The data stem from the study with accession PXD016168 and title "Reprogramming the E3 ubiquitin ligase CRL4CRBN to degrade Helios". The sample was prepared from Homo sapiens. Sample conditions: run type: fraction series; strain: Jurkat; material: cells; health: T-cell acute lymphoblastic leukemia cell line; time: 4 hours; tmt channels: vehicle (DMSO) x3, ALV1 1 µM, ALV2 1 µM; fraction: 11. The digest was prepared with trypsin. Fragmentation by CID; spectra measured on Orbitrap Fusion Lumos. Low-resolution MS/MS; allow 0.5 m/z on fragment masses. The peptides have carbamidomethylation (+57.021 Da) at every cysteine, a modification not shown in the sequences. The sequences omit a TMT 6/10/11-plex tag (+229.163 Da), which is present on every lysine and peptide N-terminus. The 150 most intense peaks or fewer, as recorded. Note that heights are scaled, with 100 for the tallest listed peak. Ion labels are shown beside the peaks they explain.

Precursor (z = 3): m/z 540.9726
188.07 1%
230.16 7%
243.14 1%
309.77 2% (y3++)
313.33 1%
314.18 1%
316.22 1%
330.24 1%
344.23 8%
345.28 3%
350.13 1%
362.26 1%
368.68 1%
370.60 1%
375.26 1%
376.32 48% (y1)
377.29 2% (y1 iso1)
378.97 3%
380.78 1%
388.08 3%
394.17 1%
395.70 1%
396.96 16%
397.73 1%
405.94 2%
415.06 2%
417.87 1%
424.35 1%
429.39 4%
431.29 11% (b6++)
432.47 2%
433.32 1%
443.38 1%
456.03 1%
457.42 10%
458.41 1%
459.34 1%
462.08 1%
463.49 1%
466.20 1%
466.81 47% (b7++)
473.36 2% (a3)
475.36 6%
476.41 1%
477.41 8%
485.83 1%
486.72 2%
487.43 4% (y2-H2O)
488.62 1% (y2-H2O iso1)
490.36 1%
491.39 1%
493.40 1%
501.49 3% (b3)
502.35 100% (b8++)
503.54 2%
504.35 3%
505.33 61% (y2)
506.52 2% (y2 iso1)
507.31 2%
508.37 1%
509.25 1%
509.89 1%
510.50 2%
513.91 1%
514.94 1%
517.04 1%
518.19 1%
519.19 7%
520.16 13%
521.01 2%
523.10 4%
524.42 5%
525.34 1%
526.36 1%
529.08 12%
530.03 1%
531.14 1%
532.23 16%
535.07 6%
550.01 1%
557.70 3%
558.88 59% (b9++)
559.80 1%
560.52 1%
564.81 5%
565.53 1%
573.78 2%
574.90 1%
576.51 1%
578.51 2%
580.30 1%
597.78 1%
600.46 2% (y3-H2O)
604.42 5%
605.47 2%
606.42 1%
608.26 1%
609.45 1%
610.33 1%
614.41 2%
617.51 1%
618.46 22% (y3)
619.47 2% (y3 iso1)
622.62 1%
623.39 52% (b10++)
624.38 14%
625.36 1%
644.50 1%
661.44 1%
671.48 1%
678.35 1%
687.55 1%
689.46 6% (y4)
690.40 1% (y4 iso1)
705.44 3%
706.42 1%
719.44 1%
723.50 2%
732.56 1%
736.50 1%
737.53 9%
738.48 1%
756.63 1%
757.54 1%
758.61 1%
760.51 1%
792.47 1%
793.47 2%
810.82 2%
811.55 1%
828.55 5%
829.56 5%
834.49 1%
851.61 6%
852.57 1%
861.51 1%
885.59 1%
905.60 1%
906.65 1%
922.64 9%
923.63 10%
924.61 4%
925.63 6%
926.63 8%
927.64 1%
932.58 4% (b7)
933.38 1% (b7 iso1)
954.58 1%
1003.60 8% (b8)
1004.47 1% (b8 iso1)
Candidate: ATVCEAAALEK
Reliability: 99%
Modifications: only the fixed ones
Calculated mass: 1619.8958 Da
Error: +0.1 ppm
Intensity explained: 58%
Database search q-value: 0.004
Observed mass: 1619.896 Da
Residues the ladder does not order: A1-V3, C4-A6